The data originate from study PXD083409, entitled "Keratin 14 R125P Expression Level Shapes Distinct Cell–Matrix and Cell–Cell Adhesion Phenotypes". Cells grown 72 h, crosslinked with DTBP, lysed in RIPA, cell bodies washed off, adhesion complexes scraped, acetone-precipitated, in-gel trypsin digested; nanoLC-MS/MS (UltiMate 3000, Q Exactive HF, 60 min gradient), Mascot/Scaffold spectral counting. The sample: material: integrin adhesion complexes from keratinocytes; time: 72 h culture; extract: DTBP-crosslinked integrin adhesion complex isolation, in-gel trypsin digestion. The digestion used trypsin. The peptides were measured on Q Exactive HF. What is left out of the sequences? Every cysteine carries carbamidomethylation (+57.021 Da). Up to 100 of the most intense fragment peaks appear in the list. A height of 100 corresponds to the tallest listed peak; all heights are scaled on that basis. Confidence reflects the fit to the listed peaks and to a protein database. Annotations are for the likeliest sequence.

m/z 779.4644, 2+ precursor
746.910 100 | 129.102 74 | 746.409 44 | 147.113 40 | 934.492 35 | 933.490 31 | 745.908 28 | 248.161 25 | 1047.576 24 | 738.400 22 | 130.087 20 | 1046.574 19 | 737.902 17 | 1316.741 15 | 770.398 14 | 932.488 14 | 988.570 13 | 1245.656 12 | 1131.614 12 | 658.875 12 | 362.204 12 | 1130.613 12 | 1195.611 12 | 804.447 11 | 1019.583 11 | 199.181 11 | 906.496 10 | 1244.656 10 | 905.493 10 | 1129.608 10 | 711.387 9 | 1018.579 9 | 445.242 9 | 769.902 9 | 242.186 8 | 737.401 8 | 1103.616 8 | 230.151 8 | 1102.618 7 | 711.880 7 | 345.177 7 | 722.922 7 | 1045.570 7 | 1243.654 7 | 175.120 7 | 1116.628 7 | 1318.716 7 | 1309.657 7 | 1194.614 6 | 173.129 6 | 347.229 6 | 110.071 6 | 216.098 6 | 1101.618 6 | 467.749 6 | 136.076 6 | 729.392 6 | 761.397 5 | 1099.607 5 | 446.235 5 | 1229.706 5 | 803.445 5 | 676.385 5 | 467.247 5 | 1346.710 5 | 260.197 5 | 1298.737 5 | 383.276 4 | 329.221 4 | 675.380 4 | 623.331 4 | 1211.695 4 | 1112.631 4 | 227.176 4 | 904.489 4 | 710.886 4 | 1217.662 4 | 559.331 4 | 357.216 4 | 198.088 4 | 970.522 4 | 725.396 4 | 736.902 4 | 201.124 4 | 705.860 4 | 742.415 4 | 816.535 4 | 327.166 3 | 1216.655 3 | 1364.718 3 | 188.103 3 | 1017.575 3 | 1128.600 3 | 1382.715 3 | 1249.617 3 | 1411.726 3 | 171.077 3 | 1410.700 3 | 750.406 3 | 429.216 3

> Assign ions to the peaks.
129.102  y1-H2O
130.087  y1-NH3
147.113  y1
242.186  b2
260.197  y2
329.221  b3
347.229  y3
658.875  y12 2+
722.922  y13 2+
742.415  b7
988.570  y9
1099.607  y10-NH3
1112.631  b10
1116.628  y10
1211.695  b11
1229.706  y11
1298.737  b12
1316.741  y12

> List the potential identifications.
{"LKSLQGDKLEVSLK": 0.99}

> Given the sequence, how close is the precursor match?
Error +0.3 ppm vs. calculated m/z 779.4642.